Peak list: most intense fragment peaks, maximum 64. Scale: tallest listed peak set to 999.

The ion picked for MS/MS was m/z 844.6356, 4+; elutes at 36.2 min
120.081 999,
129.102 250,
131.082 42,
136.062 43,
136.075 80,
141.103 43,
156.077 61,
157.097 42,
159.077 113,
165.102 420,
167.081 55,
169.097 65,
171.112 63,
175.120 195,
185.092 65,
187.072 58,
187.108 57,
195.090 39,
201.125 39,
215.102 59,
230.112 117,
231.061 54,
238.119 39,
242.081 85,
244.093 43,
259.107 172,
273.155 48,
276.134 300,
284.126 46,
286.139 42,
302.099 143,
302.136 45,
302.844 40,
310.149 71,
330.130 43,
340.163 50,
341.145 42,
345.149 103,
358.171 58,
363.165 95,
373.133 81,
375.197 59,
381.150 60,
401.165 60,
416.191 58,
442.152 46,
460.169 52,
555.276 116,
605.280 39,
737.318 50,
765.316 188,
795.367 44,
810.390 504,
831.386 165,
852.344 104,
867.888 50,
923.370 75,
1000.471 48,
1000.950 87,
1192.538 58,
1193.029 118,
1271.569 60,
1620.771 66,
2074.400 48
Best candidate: FQSAADDVASPSAEAGHDPAPTRHEPETEAER - 0.90
Elemental formula: C140H211N43O55; Monoisotopic mass: 3374.5036 Da; Share of listed intensity explained: 67%; Backbone bonds with an ion: 11 of 31
Fragment ions: 120.081 -> imm(F); 131.082 -> SA-CO internal; 141.103 -> PA-CO internal; 157.097 -> SP-CO internal; 159.077 -> SA internal; 167.081 -> SP-H2O internal; 169.097 -> PA internal; 171.112 -> VA internal; 175.120 -> y1; 185.092 -> SP internal; 187.072 -> AD internal; 187.108 -> DV-CO internal; 215.102 -> DV internal; 230.112 -> SAA internal; 231.061 -> DD internal; 259.107 -> b2-NH3; 276.134 -> b2; 286.139 -> DVA internal; 302.099 -> ADD internal; 302.136 -> TEA internal; 330.130 -> DDV internal; 345.149 -> b3-H2O; 358.171 -> y3-NH3; 363.165 -> b3; 373.133 -> AADD internal; 375.197 -> y3; 381.150 -> AGHD internal; 401.165 -> ADDV internal; 416.191 -> y7^2; 605.280 -> y5; 795.367 -> y22^3; 810.390 -> y14^2; 831.386 -> y7; 867.888 -> y15^2; 1000.471 -> y18^2; 1192.538 -> y22^2; 1193.029 -> y22^2+i; 1271.569 -> y24^2

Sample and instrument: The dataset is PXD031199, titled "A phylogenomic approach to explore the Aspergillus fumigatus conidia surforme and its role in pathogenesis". Experimental condition: material: conidial surface peptides (trypsin shaving); medium: potato dextrose agar. Proteins were digested with trypsin. For these measurements the instrument was Q Exactive HF.